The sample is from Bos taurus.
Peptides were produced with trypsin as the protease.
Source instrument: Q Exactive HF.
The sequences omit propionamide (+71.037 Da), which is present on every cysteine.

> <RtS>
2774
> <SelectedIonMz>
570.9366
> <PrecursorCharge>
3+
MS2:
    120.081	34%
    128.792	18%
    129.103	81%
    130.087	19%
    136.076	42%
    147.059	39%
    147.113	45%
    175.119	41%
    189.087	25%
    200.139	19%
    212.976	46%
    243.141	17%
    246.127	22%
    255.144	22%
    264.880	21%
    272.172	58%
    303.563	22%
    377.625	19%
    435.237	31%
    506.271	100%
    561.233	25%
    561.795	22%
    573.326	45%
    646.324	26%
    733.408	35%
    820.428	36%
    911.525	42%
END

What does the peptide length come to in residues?
The peptide has 15 residues.

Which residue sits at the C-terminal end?
Arginine [R].

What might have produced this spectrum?
VCGTEVGCSNIAYPR
Chance of being right: 99%

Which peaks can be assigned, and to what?
175.12 y1; 272.17 y2; 435.24 y3; 506.27 y4; 733.41 y6; 820.43 y7; 561.23 b5; 255.14 y2-NH3; 246.13 a2; 136.08 Imm-Y

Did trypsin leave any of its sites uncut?
No, none.